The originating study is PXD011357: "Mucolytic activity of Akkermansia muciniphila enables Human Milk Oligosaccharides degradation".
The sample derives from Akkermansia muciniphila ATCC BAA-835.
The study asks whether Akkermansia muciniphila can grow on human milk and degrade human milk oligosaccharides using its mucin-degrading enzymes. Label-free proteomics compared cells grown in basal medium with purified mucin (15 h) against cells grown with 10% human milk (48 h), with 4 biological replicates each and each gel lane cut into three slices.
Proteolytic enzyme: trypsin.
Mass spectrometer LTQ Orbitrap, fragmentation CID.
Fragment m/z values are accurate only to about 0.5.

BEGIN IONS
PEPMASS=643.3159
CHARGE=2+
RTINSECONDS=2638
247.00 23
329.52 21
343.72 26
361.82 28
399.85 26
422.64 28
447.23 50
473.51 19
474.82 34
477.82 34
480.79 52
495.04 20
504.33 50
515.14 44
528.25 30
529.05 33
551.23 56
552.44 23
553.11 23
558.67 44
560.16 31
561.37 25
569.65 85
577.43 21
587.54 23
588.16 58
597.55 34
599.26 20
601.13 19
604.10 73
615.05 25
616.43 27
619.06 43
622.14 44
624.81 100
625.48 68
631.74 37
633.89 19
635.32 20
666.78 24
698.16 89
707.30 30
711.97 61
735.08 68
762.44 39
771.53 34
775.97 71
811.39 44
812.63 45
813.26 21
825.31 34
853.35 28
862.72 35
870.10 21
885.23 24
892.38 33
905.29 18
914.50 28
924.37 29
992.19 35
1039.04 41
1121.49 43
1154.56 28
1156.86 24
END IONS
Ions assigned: 551.23 [y4]; 698.16 [y5]; 811.39 [y6]; 924.37 [y7]; 1154.56 [y9]; 247.00 [b2]; 361.82 [b3]; 588.16 [b5]; 735.08 [b6]; 992.19 [b8]
Putative IDs: {"MDDLIFQEFK": "very likely, 90%"}
Calculated mass: 1284.6060 Da; Matched intensity: 19%; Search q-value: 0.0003; Protein's organism: Akkermansia muciniphila; Neutral mass: 1284.617 Da; Order not shown by the fragments: Q7-E8, F9-K10